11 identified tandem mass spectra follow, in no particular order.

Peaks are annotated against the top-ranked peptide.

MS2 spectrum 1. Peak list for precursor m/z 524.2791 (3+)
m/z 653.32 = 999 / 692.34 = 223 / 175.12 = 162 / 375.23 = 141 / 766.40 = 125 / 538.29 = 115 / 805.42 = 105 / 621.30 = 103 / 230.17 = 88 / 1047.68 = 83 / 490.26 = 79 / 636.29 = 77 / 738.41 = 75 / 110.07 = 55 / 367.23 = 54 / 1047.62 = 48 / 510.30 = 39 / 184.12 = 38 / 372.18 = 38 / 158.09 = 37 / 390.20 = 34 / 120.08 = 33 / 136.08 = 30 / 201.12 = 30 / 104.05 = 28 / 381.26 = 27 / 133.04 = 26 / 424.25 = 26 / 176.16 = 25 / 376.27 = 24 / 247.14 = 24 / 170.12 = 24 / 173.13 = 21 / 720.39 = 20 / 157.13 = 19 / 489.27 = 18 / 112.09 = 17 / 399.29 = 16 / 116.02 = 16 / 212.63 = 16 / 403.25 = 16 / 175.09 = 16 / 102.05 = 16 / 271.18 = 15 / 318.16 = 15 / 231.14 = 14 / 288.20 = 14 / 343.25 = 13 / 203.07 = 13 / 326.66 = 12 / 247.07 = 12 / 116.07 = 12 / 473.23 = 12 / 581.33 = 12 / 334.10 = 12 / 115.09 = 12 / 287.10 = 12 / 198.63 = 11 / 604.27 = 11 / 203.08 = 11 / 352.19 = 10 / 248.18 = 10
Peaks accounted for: 175.12 = y1 +R, 288.20 = y2 +L, 375.23 = y3 +S, 490.26 = y4 +D, 621.30 = y5 +M, 692.34 = y6 +A, 805.42 = y7 +L, 367.23 = b1 +(+229.16)-H, 184.12 = b1++, 424.25 = b2 +G, 212.63 = b2++, 538.29 = b3 +N, 653.32 = b4 +D, 766.40 = b5 +L, 158.09 = y1-NH3, 271.18 = y2-NH3, 473.23 = y4-NH3, 604.27 = y5-NH3, 636.29 = b4-NH3, 318.16 = b4-H2O++, 510.30 = a3, 738.41 = a5, 173.13 = int(SL-CO), 175.09 = int(AM-CO), 201.12 = int(SL), 203.07 = int(DS), 203.08 = int(AM), 247.07 = int(MD), 287.10 = int(GND), 334.10 = int(MDS), 104.05 = imm(M), 110.07 = imm(H), 112.09 = imm(R-NH3), 230.17 = cleaved tag
Rank 1: (+229.16)-HGNDLLAMDSLR - high, 99%

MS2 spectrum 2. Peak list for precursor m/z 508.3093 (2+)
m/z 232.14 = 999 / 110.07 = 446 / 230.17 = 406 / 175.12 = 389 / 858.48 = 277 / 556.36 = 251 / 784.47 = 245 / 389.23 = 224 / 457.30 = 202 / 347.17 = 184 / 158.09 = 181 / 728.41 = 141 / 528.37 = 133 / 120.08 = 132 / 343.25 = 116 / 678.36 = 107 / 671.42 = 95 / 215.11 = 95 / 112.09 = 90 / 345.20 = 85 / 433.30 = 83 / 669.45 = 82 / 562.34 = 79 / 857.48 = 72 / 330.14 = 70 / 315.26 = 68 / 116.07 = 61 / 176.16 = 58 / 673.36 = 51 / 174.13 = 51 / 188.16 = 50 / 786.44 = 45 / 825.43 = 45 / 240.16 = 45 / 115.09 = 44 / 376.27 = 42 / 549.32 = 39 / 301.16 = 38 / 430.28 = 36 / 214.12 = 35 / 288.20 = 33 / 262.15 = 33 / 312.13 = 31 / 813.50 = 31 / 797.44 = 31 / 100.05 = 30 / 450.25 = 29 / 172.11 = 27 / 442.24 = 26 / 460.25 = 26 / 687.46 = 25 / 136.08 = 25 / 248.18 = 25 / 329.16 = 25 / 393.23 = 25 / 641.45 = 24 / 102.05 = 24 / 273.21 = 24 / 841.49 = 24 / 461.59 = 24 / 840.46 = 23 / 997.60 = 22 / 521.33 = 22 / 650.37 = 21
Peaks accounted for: 175.12 = y1 +R, 232.14 = y2 +G, 347.17 = y3 +D, 460.25 = y4 +I, 673.36 = y6 +NV, 343.25 = b1 +(+229.16)-L, 457.30 = b2 +N, 556.36 = b3 +V, 669.45 = b4 +I, 784.47 = b5 +D, 841.49 = b6 +G, 158.09 = y1-NH3, 215.11 = y2-NH3, 329.16 = y3-H2O, 330.14 = y3-NH3, 442.24 = y4-H2O, 315.26 = a1, 528.37 = a3, 641.45 = a4, 813.50 = a6, 214.12 = int(NV), 112.09 = imm(R-NH3), 230.17 = cleaved tag
Rank 1: (+229.16)-LNVIDGR - high, 99%

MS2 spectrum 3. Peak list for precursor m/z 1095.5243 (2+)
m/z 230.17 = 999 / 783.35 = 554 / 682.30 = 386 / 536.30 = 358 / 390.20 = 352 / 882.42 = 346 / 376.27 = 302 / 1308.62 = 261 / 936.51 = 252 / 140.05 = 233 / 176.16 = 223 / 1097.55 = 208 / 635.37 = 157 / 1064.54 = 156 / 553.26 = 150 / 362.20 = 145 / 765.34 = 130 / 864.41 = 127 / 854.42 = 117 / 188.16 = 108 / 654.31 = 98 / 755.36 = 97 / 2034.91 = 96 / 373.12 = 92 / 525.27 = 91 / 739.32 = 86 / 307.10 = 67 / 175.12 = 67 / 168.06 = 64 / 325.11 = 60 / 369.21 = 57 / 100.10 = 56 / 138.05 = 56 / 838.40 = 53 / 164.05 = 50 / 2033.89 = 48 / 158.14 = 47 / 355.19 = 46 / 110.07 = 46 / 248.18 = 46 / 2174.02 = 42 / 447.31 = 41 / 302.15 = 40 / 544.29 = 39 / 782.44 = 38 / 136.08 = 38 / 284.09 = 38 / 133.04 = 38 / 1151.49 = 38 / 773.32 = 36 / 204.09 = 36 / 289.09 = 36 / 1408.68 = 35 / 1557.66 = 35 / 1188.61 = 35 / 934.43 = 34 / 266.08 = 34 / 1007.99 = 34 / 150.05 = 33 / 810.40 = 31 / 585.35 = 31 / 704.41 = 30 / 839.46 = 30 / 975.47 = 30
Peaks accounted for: 376.27 = y1 +K(+229.16), 536.30 = y2 +C(+57.02), 635.37 = y3 +V, 782.44 = y4 +F, 839.46 = y5 +G, 936.51 = y6 +P, 1308.62 = y9 +PDC(+57.02), 390.20 = b1 +(+229.16)-C(+57.02), 553.26 = b2 +Y, 682.30 = b3 +E, 783.35 = b4 +T, 882.42 = b5 +V, 765.34 = b4-H2O, 864.41 = b5-H2O, 362.20 = a1, 525.27 = a2, 654.31 = a3, 755.36 = a4, 854.42 = a5, 302.15 = int(PGF), 373.12 = int(PDC(+57.02)), 133.04 = imm(C(cam)), 136.08 = imm(Y), 230.17 = cleaved tag
Rank 1: (+229.16)-C(+57.02)YETVPDC(+57.02)PGFVC(+57.02)K(+229.16) - high, 99%

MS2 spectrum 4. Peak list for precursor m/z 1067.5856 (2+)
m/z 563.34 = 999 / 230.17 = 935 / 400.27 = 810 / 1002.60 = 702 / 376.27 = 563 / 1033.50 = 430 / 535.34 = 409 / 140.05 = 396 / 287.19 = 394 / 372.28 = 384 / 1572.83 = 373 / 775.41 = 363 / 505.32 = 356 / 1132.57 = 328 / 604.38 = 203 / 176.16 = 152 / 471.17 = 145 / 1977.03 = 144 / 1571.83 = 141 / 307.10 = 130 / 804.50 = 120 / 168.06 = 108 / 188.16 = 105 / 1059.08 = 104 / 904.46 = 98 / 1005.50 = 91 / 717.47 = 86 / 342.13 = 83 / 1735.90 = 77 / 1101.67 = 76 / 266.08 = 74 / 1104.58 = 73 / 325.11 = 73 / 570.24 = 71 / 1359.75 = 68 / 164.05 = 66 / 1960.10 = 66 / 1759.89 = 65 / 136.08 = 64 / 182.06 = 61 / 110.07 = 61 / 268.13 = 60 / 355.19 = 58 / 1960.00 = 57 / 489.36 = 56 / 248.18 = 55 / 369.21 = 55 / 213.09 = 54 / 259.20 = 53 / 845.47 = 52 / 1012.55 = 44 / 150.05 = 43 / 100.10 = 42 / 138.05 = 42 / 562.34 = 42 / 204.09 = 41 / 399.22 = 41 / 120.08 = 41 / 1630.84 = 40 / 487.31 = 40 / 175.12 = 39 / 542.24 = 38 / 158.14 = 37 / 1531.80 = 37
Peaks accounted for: 376.27 = y1 +K(+229.16), 505.32 = y2 +E, 604.38 = y3 +V, 717.47 = y4 +L, 804.50 = y5 +S, 1002.60 = y7 +PT, 1101.67 = y8 +V, 1359.75 = y10 +EE, 1571.83 = y12 +PD, 287.19 = b1 +(+229.16)-G, 400.27 = b2 +L, 563.34 = b3 +Y, 775.41 = b5 +PD, 904.46 = b6 +E, 1033.50 = b7 +E, 1132.57 = b8 +V, 487.31 = y2-H2O, 259.20 = a1, 372.28 = a2, 535.34 = a3, 1005.50 = a7, 1104.58 = a8, 1059.08 = precursor-NH3++, 213.09 = int(PD), 342.13 = int(PDE), 399.22 = int(PTSL), 471.17 = int(PDEE), 570.24 = int(PDEEV), 136.08 = imm(Y), 230.17 = cleaved tag
Rank 1: (+229.16)-GLYPDEEVPTSLVEK(+229.16) - high, 99%

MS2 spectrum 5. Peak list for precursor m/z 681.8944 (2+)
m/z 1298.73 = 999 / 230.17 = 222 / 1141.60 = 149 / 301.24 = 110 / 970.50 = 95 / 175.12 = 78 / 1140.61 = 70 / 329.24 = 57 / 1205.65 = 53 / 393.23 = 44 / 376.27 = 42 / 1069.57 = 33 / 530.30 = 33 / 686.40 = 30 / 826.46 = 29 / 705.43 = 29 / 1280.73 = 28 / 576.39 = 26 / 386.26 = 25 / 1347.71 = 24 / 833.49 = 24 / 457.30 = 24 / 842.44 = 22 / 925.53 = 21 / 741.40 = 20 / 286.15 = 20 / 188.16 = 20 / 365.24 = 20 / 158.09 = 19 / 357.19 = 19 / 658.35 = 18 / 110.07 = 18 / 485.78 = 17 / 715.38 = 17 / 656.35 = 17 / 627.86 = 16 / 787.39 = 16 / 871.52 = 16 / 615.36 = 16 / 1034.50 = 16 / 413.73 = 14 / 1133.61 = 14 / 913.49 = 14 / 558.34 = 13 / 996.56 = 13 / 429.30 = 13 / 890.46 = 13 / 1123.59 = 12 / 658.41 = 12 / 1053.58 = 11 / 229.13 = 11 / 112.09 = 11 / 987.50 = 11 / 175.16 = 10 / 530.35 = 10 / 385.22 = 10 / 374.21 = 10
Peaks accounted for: 376.27 = y1 +K(+229.16), 576.39 = y3 +SI, 705.43 = y4 +E, 833.49 = y5 +Q, 485.78 = y6++ +H, 393.23 = b1 +(+229.16)-Y, 658.35 = b3 +HQ, 787.39 = b4 +E, 987.50 = b6 +SI, 365.24 = a1, 110.07 = imm(H), 230.17 = cleaved tag
Rank 1: (+229.16)-YHQESIK(+229.16) - fairly high, 90%

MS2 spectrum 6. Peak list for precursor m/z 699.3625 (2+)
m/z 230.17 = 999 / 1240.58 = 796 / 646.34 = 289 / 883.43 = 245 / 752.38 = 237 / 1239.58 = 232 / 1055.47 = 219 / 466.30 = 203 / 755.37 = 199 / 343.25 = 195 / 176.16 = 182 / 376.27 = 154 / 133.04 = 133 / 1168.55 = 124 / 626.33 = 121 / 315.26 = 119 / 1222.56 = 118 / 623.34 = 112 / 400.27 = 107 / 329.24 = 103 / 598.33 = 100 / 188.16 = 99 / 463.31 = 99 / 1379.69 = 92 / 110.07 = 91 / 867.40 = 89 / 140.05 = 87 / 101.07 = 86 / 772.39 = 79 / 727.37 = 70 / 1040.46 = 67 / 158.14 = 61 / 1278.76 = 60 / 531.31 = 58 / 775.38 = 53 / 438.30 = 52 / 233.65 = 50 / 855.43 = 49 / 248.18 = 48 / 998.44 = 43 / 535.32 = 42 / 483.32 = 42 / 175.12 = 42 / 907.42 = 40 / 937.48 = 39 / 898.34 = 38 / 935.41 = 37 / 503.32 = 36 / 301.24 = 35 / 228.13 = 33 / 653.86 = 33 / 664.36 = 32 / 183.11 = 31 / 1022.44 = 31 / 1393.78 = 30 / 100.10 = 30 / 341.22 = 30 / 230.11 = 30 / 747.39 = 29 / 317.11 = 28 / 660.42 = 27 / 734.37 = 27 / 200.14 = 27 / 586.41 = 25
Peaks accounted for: 376.27 = y1 +K(+229.16), 463.31 = y2 +S, 623.34 = y3 +C(+57.02), 752.38 = y4 +E, 867.40 = y5 +D, 998.44 = y6 +M, 1055.47 = y7 +G, 343.25 = b1 +(+229.16)-L, 400.27 = b2 +G, 531.31 = b3 +M, 646.34 = b4 +D, 775.38 = b5 +E, 935.41 = b6 +C(+57.02), 1022.44 = b7 +S, 734.37 = y4-H2O, 315.26 = a1, 503.32 = a3, 747.39 = a5, 907.42 = a6, 133.04 = imm(C(cam)), 230.17 = cleaved tag
Rank 1: (+229.16)-LGMDEC(+57.02)SK(+229.16) - high, 99%

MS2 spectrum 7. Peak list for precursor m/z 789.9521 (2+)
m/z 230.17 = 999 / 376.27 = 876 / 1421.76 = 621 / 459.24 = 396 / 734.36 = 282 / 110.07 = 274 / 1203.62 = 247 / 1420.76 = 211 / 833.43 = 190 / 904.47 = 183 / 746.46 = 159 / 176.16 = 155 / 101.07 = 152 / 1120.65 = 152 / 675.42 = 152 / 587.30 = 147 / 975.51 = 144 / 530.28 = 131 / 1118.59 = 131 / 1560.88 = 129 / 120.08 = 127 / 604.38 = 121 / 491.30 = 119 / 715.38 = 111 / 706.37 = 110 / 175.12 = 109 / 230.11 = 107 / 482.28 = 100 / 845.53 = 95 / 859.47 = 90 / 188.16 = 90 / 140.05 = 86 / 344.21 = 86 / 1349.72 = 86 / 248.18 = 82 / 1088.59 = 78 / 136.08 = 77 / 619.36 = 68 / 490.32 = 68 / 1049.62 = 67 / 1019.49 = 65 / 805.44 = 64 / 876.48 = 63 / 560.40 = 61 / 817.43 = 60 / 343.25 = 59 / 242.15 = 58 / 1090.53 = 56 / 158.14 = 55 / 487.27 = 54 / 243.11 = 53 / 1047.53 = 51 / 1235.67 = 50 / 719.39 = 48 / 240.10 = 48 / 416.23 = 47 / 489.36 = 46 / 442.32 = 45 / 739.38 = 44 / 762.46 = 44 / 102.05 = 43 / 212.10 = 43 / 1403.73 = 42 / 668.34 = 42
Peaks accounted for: 376.27 = y1 +K(+229.16), 491.30 = y2 +D, 604.38 = y3 +L, 675.42 = y4 +A, 746.46 = y5 +A, 845.53 = y6 +V, 1049.62 = y8 +GF, 1120.65 = y9 +A, 1235.67 = y10 +D, 344.21 = b1 +(+229.16)-N, 459.24 = b2 +D, 530.28 = b3 +A, 587.30 = b4 +G, 734.36 = b5 +F, 833.43 = b6 +V, 904.47 = b7 +A, 975.51 = b8 +A, 1088.59 = b9 +L, 1203.62 = b10 +D, 706.37 = a5, 805.44 = a6, 242.15 = int(VAA), 120.08 = imm(F), 230.17 = cleaved tag
Rank 1: (+229.16)-NDAGFVAALDK(+229.16) - high, 99%

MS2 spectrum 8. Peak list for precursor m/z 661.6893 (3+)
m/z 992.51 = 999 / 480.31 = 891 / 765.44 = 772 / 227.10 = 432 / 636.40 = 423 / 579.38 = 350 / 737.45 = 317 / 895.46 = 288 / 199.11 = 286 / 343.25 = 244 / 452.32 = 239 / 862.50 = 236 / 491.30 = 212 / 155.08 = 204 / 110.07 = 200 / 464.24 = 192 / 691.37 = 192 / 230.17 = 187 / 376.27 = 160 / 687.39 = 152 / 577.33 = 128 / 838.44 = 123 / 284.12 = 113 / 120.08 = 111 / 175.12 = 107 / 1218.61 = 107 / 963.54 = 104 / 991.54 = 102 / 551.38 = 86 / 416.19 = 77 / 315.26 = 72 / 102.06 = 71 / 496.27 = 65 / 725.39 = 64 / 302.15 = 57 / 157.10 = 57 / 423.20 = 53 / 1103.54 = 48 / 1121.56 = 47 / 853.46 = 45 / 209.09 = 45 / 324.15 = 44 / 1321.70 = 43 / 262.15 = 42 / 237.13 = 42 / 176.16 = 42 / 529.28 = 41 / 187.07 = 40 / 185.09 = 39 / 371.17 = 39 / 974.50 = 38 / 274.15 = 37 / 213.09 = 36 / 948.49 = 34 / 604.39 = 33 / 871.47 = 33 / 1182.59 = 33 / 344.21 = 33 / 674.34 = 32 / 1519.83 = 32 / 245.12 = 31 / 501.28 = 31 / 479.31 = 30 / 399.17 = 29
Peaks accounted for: 175.12 = y1 +R, 262.15 = y2 +S, 464.24 = y4 +TT, 577.33 = y5 +L, 691.37 = y6 +N, 838.44 = y7 +F, 895.46 = y8 +G, 992.51 = y9 +P, 1121.56 = y10 +E, 1218.61 = y11 +P, 343.25 = b1 +(+229.16)-L, 480.31 = b2 +H, 579.38 = b3 +V, 636.40 = b4 +G, 765.44 = b5 +E, 862.50 = b6 +P, 991.54 = b7 +E, 496.27 = b7++, 245.12 = y2-NH3, 974.50 = y9-H2O, 1103.54 = y10-H2O, 315.26 = a1, 452.32 = a2, 551.38 = a3, 737.45 = a5, 963.54 = a7, 155.08 = int(PG), 157.10 = int(VG), 187.07 = int(GE), 199.11 = int(EP-CO), 209.09 = int(EP-H2O), 227.10 = int(EP), 237.13 = int(HV), 284.12 = int(GEP), 302.15 = int(PGF), 324.15 = int(PEP), 416.19 = int(PGFN), 423.20 = int(HVGE), 529.28 = int(PGFNL), 102.06 = imm(E), 110.07 = imm(H), 120.08 = imm(F), 230.17 = cleaved tag
Rank 1: (+229.16)-LHVGEPEPGFNLTTSR - high, 99%

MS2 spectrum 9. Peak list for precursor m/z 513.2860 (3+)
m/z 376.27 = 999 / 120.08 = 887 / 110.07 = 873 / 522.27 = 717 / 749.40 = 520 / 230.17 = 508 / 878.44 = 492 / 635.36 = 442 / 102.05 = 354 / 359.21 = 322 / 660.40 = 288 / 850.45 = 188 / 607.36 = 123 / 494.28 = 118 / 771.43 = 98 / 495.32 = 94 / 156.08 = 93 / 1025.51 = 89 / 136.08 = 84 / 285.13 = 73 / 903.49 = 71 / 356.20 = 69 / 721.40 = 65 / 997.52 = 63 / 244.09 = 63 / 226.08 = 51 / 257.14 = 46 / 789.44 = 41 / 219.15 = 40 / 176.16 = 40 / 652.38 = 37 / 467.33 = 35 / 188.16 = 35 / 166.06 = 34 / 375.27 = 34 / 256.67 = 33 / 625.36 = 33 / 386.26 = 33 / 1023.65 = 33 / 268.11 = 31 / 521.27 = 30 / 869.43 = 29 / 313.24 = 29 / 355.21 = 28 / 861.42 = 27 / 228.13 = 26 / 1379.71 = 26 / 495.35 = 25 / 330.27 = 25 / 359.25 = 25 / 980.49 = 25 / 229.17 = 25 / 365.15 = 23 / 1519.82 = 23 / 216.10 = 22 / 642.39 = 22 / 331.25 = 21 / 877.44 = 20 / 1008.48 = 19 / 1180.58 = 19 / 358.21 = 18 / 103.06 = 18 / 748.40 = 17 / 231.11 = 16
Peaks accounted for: 376.27 = y1 +K(+229.16), 660.40 = y3 +FH, 789.44 = y4 +E, 903.49 = y5 +N, 359.21 = b1 +(+229.16)-E, 522.27 = b2 +Y, 635.36 = b3 +I, 749.40 = b4 +N, 878.44 = b5 +E, 1025.51 = b6 +F, 359.25 = y1-NH3, 495.32 = y2-H2O, 642.39 = y3-H2O, 771.43 = y4-H2O, 861.42 = b5-NH3, 1008.48 = b6-NH3, 494.28 = a2, 607.36 = a3, 721.40 = a4, 850.45 = a5, 997.52 = a6, 216.10 = int(NE-CO), 226.08 = int(NE-H2O), 228.13 = int(IN), 244.09 = int(NE), 257.14 = int(FH-CO), 285.13 = int(FH), 102.05 = imm(E), 110.07 = imm(H), 120.08 = imm(F), 136.08 = imm(Y), 230.17 = cleaved tag
Rank 1: (+229.16)-EYINEFHK(+229.16) - high, 99%

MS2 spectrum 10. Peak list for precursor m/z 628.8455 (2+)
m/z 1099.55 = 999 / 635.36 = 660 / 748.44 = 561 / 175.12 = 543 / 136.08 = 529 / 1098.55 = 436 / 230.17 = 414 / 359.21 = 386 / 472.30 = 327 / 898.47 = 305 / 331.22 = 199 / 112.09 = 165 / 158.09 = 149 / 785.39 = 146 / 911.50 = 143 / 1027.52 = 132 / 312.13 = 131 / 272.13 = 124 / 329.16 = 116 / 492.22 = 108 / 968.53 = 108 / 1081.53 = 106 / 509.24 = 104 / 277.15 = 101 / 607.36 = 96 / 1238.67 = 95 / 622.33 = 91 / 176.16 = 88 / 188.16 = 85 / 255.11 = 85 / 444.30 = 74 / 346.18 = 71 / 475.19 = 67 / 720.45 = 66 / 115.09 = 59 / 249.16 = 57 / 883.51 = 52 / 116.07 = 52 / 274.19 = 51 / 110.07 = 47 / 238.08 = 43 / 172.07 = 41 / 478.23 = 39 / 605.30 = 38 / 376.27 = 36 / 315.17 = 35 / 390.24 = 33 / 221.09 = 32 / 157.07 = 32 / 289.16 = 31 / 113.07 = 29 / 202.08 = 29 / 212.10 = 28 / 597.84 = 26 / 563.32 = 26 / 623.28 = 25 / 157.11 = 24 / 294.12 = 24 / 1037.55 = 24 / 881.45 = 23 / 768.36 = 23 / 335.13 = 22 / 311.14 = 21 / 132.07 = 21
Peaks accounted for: 175.12 = y1 +R, 289.16 = y2 +N, 346.18 = y3 +G, 509.24 = y4 +Y, 622.33 = y5 +L, 785.39 = y6 +Y, 898.47 = y7 +L, 359.21 = b1 +(+229.16)-E, 472.30 = b2 +L, 635.36 = b3 +Y, 748.44 = b4 +L, 911.50 = b5 +Y, 968.53 = b6 +G, 157.11 = y1-H2O, 158.09 = y1-NH3, 272.13 = y2-NH3, 329.16 = y3-NH3, 492.22 = y4-NH3, 605.30 = y5-NH3, 768.36 = y6-NH3, 881.45 = y7-NH3, 331.22 = a1, 444.30 = a2, 607.36 = a3, 720.45 = a4, 883.51 = a5, 172.07 = int(GN), 221.09 = int(YG), 249.16 = int(LY-CO), 277.15 = int(LY), 335.13 = int(YGN), 390.24 = int(LYL), 112.09 = imm(R-NH3), 136.08 = imm(Y), 230.17 = cleaved tag
Rank 1: (+229.16)-ELYLYGNR - high, 99%

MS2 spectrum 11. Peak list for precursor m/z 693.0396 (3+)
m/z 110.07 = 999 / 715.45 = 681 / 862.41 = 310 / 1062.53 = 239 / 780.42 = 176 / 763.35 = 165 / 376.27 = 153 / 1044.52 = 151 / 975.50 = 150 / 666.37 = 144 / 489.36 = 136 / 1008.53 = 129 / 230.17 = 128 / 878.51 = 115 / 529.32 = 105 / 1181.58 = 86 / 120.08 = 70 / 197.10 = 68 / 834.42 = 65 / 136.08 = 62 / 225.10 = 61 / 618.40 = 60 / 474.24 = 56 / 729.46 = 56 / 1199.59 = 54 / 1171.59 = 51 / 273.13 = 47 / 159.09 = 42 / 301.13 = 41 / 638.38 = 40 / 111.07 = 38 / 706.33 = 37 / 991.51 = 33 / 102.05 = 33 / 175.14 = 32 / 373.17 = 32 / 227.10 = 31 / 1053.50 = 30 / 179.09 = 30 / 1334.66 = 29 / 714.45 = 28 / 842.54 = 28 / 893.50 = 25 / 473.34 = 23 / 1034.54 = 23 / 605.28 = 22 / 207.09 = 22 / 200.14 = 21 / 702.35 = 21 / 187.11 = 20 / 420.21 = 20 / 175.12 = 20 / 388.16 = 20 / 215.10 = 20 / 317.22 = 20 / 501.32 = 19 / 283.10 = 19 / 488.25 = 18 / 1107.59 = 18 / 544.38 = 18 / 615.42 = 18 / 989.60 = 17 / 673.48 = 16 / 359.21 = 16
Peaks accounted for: 376.27 = y1 +K(+229.16), 489.36 = y2 +I, 618.40 = y3 +E, 715.45 = y4 +P, 878.51 = y5 +Y, 359.21 = b1 +(+229.16)-E, 474.24 = b2 +D, 605.28 = b3 +M, 706.33 = b4 +T, 763.35 = b5 +G, 862.41 = b6 +V, 975.50 = b7 +L, 1062.53 = b8 +S, 1199.59 = b9 +H, 1044.52 = b8-H2O, 1181.58 = b9-H2O, 834.42 = a6, 1034.54 = a8, 1171.59 = a9, 197.10 = int(SH-CO), 207.09 = int(SH-H2O), 225.10 = int(SH), 227.10 = int(PE), 273.13 = int(HY-CO), 301.13 = int(HY), 388.16 = int(SHY), 102.05 = imm(E), 110.07 = imm(H), 136.08 = imm(Y), 230.17 = cleaved tag, 111.07 = imm(H) 13C
Rank 1: (+229.16)-EDMTGVLSHYPEIK(+229.16) - high, 99%

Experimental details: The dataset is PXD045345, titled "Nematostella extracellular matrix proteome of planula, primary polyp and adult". The sample was obtained from Nematostella vectensis. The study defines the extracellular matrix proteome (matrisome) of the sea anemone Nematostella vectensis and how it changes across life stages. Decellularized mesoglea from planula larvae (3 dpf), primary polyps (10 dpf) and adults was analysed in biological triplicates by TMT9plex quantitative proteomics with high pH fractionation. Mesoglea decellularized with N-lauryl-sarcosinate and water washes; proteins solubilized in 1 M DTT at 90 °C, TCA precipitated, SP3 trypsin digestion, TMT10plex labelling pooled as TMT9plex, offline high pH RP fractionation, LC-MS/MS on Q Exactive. The proteins had been digested by trypsin. Acquired on Q Exactive.